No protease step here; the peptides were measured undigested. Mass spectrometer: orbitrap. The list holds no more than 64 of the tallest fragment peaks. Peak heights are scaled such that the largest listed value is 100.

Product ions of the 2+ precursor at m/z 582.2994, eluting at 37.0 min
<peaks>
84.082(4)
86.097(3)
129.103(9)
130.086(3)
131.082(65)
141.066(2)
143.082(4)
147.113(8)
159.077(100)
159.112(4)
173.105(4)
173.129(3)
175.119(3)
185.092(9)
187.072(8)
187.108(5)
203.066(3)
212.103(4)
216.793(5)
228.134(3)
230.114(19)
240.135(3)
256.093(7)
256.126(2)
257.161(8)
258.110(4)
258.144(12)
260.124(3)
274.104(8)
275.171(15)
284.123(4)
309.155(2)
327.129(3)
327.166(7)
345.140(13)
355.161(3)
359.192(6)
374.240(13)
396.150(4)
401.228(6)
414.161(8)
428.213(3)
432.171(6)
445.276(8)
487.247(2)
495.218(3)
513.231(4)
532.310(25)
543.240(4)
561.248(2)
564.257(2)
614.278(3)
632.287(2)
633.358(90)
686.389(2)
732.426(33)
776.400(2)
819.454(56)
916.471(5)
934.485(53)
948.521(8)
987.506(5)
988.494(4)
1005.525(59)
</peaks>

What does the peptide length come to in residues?
Its length is 12 residues.

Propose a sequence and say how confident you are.
SAADSVTSAVQK
Probability: 0.99

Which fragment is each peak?
immonium K-17 = 84.08 | y1-18 = 129.10 | y1-17 = 130.09 | a2 = 131.08 | b2-18 = 141.07 | internal AA = 143.08 | y1 = 147.11 | b2 = 159.08 | internal SV-28 = 159.11 | internal AD = 187.07 | internal SV = 187.11 | internal DS = 203.07 | b3-18 = 212.10 | internal VQ = 228.13 | b3 = 230.11 | internal ADS-18 = 256.09 | y2-18 = 257.16 | internal AAD = 258.11 | y2-17 = 258.14 | internal TSA = 260.12 | internal ADS = 274.10 | y2 = 275.17 | b4-18 = 327.13 | b4 = 345.14 | internal VTSA = 359.19 | y3 = 374.24 | y8-18^2 = 401.23 | b5-18 = 414.16 | b5 = 432.17 | y4 = 445.28 | b6-18 = 513.23 | y5 = 532.31 | b7-18 = 614.28 | b7 = 632.29 | y6 = 633.36 | y7 = 732.43 | y8 = 819.45 | y9-18 = 916.47 | y9 = 934.49 | y10-18 = 987.51 | y10-17 = 988.49 | y10 = 1005.53

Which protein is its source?
Syntaxin-binding protein 6 (STXBP6, Q8NFX7), residues 157 to 168.

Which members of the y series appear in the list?
y1, y2, y3, y4, y5, y6, y7, y8, y9 and y10.

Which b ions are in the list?
b2, b3, b4, b5 and b7.